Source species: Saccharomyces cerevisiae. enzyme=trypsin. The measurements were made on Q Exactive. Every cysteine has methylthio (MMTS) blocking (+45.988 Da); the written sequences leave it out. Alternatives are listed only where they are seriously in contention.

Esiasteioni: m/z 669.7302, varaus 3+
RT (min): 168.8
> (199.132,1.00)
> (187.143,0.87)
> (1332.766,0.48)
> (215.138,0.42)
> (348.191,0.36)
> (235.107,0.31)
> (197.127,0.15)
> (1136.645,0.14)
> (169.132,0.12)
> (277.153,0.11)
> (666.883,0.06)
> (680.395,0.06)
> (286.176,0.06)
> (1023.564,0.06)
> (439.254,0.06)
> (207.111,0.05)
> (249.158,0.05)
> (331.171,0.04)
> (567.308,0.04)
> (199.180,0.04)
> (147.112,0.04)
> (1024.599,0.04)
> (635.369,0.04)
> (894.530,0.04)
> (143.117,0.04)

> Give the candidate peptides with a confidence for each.
TLAYLIPVIETILEYKK
Match confidence: 99%

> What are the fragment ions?
m/z 147.112: y1
m/z 567.308: y4
m/z 680.395: y5
m/z 894.530: y7
m/z 1023.564: y8
m/z 1136.645: y9
m/z 1332.766: y11
m/z 666.883: y11²⁺
m/z 215.138: b2
m/z 286.176: b3
m/z 439.254: y7-NH3²⁺
m/z 197.127: b2-H2O
m/z 187.143: a2
m/z 207.111: AY-CO internal
m/z 235.107: AY internal
m/z 249.158: YL-CO internal
m/z 277.153: YL internal
m/z 348.191: LAY internal

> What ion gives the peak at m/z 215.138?
m/z: 215.138 | Ion: b2 | Description: the first 2 residues (TL), charge 1+

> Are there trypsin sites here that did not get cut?
Missed sites: 1, after K16.

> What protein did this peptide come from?
ATP-dependent RNA helicase DBP9 (DBP9, Q06218), residues 69 to 85.

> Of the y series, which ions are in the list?
y1, y4, y5, y7, y8, y9 and y11.